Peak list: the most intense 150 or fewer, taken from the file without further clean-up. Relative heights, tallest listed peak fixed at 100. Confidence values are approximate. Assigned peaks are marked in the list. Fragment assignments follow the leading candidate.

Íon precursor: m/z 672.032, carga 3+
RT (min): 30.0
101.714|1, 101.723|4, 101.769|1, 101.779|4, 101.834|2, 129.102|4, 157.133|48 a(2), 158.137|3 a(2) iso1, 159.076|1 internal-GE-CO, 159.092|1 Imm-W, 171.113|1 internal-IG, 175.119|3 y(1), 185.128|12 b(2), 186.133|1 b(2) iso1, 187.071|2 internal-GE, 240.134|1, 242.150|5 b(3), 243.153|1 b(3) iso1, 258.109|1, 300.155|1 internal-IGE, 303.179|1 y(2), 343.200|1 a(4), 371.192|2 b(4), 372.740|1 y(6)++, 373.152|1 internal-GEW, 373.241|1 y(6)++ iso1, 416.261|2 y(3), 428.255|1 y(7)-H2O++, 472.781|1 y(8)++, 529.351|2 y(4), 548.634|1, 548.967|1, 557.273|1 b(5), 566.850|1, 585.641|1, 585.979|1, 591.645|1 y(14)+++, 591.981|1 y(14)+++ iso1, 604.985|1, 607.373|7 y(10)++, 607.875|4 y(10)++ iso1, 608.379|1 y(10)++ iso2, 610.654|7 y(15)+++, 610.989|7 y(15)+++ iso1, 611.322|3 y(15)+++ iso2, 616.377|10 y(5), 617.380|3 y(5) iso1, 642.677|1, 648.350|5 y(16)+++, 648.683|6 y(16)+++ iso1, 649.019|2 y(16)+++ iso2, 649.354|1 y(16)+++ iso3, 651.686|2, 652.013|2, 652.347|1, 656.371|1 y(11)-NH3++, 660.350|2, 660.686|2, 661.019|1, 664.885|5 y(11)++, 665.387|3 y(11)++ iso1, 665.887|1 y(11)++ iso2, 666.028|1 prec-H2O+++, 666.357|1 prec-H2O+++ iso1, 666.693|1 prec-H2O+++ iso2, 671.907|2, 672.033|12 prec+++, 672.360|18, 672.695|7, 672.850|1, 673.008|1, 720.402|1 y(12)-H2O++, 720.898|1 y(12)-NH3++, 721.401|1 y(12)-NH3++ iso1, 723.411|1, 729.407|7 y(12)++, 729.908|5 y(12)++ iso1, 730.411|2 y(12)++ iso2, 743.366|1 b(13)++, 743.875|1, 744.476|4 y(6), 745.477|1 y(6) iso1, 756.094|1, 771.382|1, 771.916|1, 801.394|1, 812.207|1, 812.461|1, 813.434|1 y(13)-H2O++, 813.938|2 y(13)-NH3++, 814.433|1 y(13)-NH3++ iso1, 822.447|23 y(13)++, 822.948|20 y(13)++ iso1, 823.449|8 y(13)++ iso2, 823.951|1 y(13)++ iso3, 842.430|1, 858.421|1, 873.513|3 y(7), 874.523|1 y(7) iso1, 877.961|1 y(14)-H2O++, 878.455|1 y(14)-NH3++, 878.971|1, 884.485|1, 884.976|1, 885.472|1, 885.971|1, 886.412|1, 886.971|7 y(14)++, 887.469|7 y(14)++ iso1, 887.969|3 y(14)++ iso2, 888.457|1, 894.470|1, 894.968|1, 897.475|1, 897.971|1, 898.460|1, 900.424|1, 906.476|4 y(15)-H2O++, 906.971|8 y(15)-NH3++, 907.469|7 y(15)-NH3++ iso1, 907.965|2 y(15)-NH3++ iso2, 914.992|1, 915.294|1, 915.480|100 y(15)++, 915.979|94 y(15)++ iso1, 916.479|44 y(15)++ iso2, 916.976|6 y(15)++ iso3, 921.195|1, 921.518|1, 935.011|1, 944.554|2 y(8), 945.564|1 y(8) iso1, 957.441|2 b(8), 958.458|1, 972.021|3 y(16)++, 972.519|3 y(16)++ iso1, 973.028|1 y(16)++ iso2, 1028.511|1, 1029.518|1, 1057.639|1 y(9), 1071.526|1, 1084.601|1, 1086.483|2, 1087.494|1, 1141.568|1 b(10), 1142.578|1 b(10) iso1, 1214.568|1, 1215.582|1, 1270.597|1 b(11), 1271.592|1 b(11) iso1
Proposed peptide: AIGEWEDRLAEKSLLQR, 0.99
Mods: none; Backbone bonds with an ion: 16 of 16; Protein: Transcriptional regulator, MarR family with acetyltransferase activity (Amuc_0834, B2UQD2); Taxon: Akkermansia muciniphila; Precursor neutral mass: 2013.074 Da

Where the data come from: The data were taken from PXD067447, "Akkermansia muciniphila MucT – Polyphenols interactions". Sample source (organism): Akkermansia muciniphila ATCC BAA-835. Sample details: strain: MucT (ATCC BAA-835); material: cells; medium: basal medium; treatment: vehicle control; time: 12 h. Proteins were cut into peptides with trypsin. Measured on Orbitrap Exploris 480 (HCD).